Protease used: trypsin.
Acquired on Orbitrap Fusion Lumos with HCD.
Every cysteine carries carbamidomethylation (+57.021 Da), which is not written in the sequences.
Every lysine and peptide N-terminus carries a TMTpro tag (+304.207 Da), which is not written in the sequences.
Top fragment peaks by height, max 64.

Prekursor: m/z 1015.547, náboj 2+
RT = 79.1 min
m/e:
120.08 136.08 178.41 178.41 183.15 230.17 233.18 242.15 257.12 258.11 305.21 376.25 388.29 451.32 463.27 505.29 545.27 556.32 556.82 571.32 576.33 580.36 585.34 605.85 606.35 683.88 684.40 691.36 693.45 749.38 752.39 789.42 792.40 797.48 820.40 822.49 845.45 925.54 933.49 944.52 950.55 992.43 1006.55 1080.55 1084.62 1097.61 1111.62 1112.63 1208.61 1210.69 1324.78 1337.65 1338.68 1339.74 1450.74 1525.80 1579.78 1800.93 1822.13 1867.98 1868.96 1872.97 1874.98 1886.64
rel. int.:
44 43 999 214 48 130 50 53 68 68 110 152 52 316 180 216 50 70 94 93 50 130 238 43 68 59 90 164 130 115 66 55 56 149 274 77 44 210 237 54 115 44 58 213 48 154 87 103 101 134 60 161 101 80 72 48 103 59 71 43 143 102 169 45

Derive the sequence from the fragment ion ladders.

The precursor m/z of 1015.547 at charge 2+ translates to a neutral mass of 2029.079 Da.

y fragments, read from the C-terminus, starting with one water and one proton (19.018):
y1 451.32: +432.30 = K(+304.21)
y2 580.36: +129.04 = E
y3 693.45: +113.09 = L/I
y4 822.49: +129.04 = E
y5 950.55: +128.06 = Q
y6 1097.61: +147.06 = F
y7 1210.69: +113.08 = L/I
y8 1339.74: +129.05 = E
y(n) 1525.80: +186.06 = perhaps W, or A + D, or E + G (order unknown)
Subtracting the last y ion from MH+: 504.29 = perhaps A + E, after taking off the terminal +304.21 (order unknown)

The b series goes from the N-terminus, and its starting value is a proton (1.007):
b1 376.25: +375.24 = A with the terminal +304.21
b2 505.29: +129.04 = E
b3 576.33: +71.04 = A
b4 691.36: +115.03 = D
b5 820.40: +129.04 = E
b6 933.49: +113.09 = L/I
b7 1080.55: +147.06 = F
b8 1208.61: +128.06 = Q
b9 1337.65: +129.04 = E
b10 1450.74: +113.09 = L/I
b11 1579.78: +129.04 = E
From the last b ion to the whole peptide (MH+, less water): 432.30 = K(+304.21)

Match: AEADEIFQELEK, calculated mass 2029.086 Da. The steps do not tell L from I, so the letters chosen there are not shown by the ladders.

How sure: 0.99
Ions assigned:
- 120.08: imm(F)
- 258.11: internal-QE
- 305.21: intact tag
- 376.25: b1
- 451.32: y1
- 505.29: b2
- 576.33: b3
- 580.36: y2
- 605.85: y7^2
- 691.36: b4
- 693.45: y3
- 792.40: a5
- 820.40: b5
- 822.49: y4
- 933.49: b6
- 950.55: y5
- 1006.55: p-18^2
- 1080.55: b7
- 1097.61: y6
- 1208.61: b8
- 1210.69: y7
- 1337.65: b9
- 1339.74: y8
- 1450.74: b10
- 1525.80: y10
- 1579.78: b11